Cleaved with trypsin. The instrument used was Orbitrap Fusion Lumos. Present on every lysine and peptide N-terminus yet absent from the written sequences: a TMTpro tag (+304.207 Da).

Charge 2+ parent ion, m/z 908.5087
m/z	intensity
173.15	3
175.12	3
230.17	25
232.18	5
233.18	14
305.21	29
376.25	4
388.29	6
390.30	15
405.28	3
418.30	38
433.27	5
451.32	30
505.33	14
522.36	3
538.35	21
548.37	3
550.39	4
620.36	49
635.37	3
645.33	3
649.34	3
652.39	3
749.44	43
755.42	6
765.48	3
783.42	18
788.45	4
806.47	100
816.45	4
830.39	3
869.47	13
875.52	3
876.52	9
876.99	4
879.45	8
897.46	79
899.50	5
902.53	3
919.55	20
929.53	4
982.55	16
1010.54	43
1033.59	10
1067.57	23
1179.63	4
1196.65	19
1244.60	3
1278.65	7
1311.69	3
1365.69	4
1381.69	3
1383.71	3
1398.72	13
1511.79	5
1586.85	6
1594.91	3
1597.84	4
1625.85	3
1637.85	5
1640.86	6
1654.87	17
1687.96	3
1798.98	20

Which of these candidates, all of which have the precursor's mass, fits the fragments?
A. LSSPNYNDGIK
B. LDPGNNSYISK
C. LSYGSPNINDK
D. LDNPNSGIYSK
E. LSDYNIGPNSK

Best fit: E

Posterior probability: 99%
Fragment assignments:
m/z 305.21: whole tag
m/z 390.30: a1
m/z 418.30: b1
m/z 451.32: y1
m/z 505.33: b2
m/z 538.35: y2
m/z 620.36: b3
m/z 635.37: y3-NH3
m/z 652.39: y3
m/z 749.44: y4
m/z 755.42: a4
m/z 783.42: b4
m/z 788.45: y5-H2O
m/z 806.47: y5
m/z 869.47: a5
m/z 879.45: b5-H2O
m/z 897.46: b5
m/z 899.50: p-H2O 2+
m/z 902.53: y6-NH3
m/z 919.55: y6
m/z 982.55: a6
m/z 1010.54: b6
m/z 1033.59: y7
m/z 1067.57: b7
m/z 1179.63: y8-NH3
m/z 1196.65: y8
m/z 1278.65: b9
m/z 1311.69: y9
m/z 1365.69: b10
m/z 1381.69: y10-NH3
m/z 1398.72: y10